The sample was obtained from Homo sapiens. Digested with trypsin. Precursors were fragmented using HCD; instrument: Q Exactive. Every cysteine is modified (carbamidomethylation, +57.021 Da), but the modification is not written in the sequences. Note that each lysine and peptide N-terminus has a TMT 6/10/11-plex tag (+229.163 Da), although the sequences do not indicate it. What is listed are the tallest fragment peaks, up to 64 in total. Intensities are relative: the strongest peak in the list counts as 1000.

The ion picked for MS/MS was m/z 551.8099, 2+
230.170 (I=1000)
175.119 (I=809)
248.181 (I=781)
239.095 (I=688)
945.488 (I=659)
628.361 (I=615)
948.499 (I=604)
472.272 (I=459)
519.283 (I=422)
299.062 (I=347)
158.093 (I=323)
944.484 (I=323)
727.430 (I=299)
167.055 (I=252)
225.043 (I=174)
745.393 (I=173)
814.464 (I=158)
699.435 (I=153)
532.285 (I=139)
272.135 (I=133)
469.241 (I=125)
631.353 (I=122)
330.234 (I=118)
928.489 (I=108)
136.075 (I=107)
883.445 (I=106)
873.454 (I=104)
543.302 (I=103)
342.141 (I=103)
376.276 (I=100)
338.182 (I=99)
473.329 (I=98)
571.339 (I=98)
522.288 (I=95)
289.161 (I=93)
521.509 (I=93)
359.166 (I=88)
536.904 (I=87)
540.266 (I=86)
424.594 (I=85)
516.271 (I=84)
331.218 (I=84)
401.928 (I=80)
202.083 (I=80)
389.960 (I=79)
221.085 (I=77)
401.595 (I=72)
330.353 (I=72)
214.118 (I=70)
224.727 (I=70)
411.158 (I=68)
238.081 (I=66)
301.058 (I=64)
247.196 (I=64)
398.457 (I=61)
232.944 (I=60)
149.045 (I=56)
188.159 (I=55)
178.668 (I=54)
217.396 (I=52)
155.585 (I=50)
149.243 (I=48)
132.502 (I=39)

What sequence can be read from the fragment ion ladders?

The neutral mass calculated from the precursor m/z 551.8099 and charge 2+ is 1101.605 Da.

The y ladder begins at 19.018 (water plus a proton) and is read from the C-terminus:
y1 175.119: +156.101 = R
y2 289.161: +114.042 = N
y(n) 532.285: +243.124 = perhaps R + S (order unknown)
y(n) 631.353: +99.068 = V
y(n) 745.393: +114.040 = N
Final y -> MH+: 357.22 = Q with the terminal +229.16

Series: b; read from: N-terminus; start: a proton (1.007):
b2 472.272: +471.265 = perhaps N + Q, after taking off the terminal +229.16 (order unknown)
b3 571.339: +99.067 = V
b4 628.361: +57.022 = G
b5 727.430: +99.069 = V
b6 814.464: +87.034 = S
MH+ - H2O - last b ion: 270.14 = perhaps N + R (order unknown)

The peptide comes out as QNVGVSNR, calculated mass 1101.609 Da.

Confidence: almost certain, 99%
Fragment assignments:
158.093 → y1-NH3
175.119 → y1
230.170 → intact tag
272.135 → y2-NH3
289.161 → y2
330.234 → a1
359.166 → y3-NH3
472.272 → b2
532.285 → y5
543.302 → p-NH3²⁺
571.339 → b3
628.361 → b4
631.353 → y6
699.435 → a5
727.430 → b5
745.393 → y7
814.464 → b6